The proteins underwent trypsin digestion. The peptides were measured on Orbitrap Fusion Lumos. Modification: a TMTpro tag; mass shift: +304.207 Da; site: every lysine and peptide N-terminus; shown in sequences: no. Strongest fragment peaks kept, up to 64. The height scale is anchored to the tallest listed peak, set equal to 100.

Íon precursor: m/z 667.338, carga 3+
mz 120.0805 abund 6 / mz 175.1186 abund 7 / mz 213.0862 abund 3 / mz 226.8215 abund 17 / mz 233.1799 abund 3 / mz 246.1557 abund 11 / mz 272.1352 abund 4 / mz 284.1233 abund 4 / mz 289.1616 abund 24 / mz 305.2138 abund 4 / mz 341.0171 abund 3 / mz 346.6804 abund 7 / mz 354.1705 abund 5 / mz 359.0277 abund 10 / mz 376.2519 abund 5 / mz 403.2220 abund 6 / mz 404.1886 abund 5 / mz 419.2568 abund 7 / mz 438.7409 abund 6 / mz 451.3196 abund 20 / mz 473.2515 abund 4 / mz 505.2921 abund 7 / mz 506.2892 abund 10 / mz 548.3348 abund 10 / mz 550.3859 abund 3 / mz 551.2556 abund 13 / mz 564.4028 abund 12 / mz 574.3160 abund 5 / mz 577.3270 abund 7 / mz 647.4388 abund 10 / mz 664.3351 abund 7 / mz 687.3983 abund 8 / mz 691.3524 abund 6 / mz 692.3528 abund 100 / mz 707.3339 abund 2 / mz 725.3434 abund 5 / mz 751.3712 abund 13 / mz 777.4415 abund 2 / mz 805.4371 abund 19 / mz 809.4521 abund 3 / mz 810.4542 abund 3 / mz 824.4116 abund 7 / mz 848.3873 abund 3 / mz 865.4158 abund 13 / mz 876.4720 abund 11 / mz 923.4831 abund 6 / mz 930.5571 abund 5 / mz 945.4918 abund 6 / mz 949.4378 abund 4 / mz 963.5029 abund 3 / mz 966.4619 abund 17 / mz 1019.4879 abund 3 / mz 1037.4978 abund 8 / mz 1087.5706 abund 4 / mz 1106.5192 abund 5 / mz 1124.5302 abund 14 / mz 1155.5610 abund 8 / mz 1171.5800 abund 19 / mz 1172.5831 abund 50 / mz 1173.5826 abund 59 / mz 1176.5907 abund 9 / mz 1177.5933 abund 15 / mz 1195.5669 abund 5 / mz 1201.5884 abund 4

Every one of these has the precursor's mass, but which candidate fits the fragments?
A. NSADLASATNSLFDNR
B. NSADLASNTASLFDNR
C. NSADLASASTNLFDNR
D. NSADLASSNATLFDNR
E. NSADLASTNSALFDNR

NSADLASATNSLFDNR, listed as A.

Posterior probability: 99%
Explained peaks: {"175.1186": "y1", "289.1616": "y2", "404.1886": "y3", "551.2556": "y4", "664.3351": "y5", "751.3712": "y6", "865.4158": "y7", "966.4619": "y8", "1037.4978": "y9", "1124.5302": "y10", "1195.5669": "y11", "419.2568": "b1", "506.2892": "b2", "577.3270": "b3", "692.3528": "b4", "805.4371": "b5", "876.4720": "b6", "963.5029": "b7", "272.1352": "y2-NH3", "848.3873": "y7-NH3", "949.4378": "y8-NH3", "1019.4879": "y9-H2O", "1106.5192": "y10-H2O", "945.4918": "b7-H2O", "777.4415": "a5", "120.0805": "immonium F", "305.2138": "intact tag"}